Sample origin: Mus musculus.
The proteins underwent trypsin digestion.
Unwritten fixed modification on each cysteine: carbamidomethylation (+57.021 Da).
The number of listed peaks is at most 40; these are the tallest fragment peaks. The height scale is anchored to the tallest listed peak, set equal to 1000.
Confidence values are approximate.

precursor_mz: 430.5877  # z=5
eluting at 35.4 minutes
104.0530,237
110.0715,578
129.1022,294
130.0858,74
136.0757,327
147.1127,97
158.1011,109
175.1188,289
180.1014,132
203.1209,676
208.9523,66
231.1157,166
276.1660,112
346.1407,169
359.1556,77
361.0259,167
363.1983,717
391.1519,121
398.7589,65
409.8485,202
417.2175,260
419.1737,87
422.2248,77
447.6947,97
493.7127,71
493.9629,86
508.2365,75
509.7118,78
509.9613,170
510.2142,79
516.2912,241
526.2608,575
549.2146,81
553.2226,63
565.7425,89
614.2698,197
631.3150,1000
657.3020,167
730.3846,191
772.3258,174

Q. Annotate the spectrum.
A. 363.1983: y3, 110.0715: imm. H, 526.2608: y4, 136.0757: imm. Y, 175.1188: y1, 104.0530: imm. M, 409.8485: y10 3+, 614.2698: y10 2+, 772.3258: y6, 657.3020: y5, 276.1660: y2, 565.7425: y9 2+, 359.1556: internal DDK

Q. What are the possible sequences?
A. LM[+15.9949]DHGQSHPDDKDMYSTR
Confidence in the match: secure, 99%
Looks chimeric with: MVDVGGQR (2+, m/z 431.22): 231.1157: b2, 346.1407: b3, 417.2175: y4, 516.2912: y5, 631.3150: y6, 730.3846: y7